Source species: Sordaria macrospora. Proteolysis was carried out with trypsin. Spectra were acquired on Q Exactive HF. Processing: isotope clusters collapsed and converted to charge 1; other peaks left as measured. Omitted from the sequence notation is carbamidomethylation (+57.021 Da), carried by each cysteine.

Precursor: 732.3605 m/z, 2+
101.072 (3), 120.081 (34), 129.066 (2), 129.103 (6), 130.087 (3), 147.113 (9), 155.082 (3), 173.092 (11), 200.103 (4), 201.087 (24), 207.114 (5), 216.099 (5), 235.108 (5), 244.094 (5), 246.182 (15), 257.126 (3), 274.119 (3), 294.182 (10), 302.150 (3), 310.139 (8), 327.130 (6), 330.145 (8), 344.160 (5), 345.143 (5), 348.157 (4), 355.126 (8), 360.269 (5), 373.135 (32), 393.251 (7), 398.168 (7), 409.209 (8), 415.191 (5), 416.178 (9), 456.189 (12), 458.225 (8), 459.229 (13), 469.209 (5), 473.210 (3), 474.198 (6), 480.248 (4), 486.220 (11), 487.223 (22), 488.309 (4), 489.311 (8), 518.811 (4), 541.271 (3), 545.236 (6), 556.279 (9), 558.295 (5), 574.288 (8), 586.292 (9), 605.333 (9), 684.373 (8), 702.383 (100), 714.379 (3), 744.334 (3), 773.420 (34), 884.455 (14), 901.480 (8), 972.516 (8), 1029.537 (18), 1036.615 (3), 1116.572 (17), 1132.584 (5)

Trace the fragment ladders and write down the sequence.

Precursor (2+) at m/z 732.3605: neutral mass 1462.706 Da.

y ladder as read from the C-terminus, with water plus a proton (19.018) as the base:
y1 147.113: +128.095 = K
y2 294.182: +147.069 = F
y3 393.251: +99.069 = V
y5 605.333: +212.082 = possibly D + P
y6 702.383: +97.050 = P
y7 773.420: +71.037 = A
y8 901.480: +128.060 = Q
y9 972.516: +71.036 = A
y10 1029.537: +57.021 = G
y11 1116.572: +87.035 = S
Gap from the last y ion to MH+: 347.14 = an unassigned stretch

b ladder, starting at 1.007 for a proton, read from the N-terminus:
b2 201.087: +200.080 = possibly A + E
b3 348.157: +147.070 = F

From these steps alone: [gap 200.080]FSGAQAP[gap 212.082]VFK.

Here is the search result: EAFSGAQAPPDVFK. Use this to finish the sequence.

Gap 200.080 -> EA (200.080)
Gap 212.082 -> PD (212.080)
Total: 1462.709 Da calculated, 1462.706 Da from the precursor.

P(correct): 99%
Ion assignments: 101.07 -> imm. Q, 120.08 -> imm. F, 129.07 -> int(GA), 129.10 -> y1-18, 130.09 -> y1-17, 147.11 -> y1, 173.09 -> a2, 200.10 -> int(AQ), 201.09 -> b2, 207.11 -> int(FS-28), 216.10 -> int(SGA), 235.11 -> int(FS), 257.13 -> int(GAQ), 294.18 -> y2, 310.14 -> int(PPD), 330.15 -> b3-18, 344.16 -> int(SGAQ), 348.16 -> b3, 393.25 -> y3, 409.21 -> int(PPDV), 474.20 -> b5-18, 545.24 -> b6-18, 556.28 -> int(PPDVF), 605.33 -> y5, 684.37 -> y6-18, 702.38 -> y6, 744.33 -> b8-18, 773.42 -> y7, 884.46 -> y8-17, 901.48 -> y8, 972.52 -> y9, 1029.54 -> y10, 1116.57 -> y11